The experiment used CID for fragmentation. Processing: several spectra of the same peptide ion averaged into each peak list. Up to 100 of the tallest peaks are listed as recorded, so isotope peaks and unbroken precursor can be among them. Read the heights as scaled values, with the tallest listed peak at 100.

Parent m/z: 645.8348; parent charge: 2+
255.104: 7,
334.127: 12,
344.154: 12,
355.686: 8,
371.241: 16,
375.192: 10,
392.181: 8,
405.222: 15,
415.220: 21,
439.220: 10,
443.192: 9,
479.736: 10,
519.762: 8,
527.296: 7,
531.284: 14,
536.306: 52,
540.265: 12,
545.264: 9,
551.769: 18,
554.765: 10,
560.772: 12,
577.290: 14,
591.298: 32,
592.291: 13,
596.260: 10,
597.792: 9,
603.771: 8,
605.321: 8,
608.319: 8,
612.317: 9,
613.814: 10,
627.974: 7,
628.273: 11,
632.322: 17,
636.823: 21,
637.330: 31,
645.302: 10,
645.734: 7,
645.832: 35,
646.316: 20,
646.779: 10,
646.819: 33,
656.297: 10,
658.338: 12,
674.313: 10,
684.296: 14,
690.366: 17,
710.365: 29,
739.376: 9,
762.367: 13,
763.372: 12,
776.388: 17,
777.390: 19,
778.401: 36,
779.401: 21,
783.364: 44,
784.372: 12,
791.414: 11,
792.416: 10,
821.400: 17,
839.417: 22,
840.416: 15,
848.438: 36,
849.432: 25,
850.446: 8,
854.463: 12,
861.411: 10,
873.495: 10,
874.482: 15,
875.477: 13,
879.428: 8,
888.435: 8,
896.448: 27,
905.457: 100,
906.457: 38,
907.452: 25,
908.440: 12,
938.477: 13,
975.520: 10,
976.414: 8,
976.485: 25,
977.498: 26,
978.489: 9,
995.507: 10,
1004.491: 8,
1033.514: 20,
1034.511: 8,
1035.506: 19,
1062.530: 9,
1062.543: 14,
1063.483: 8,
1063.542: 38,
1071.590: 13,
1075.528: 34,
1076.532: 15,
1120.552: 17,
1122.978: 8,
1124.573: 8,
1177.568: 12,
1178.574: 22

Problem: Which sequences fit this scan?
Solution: IGSGAGGTVWMVR [very high, 99%]

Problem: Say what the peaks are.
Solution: y3 = 405.222; y9-H2O++ = 479.736; y11-H2O++ = 551.769; y11++ = 560.772; y4 = 591.298; y4 M+1 = 592.291; prec-H2O++ = 636.823; prec-H2O++ M+1 = 637.330; prec++ = 645.832; y5 = 690.366; y6 = 791.414; y6 M+1 = 792.416; y7 = 848.438; y7 M+1 = 849.432; y7 M+2 = 850.446; y8-NH3 = 888.435; y8 = 905.457; y8 M+1 = 906.457; y8 M+2 = 907.452; y8 M+3 = 908.440; y9 = 976.485; y9 M+1 = 977.498; y9 M+2 = 978.489; y10 = 1033.514; y10 M+1 = 1034.511; y11 = 1120.552; y12 = 1177.568

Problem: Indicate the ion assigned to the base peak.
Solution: You are looking at y8 at m/z 905.457, which corresponds to the last 8 residues (GGTVWMVR), charge 1+.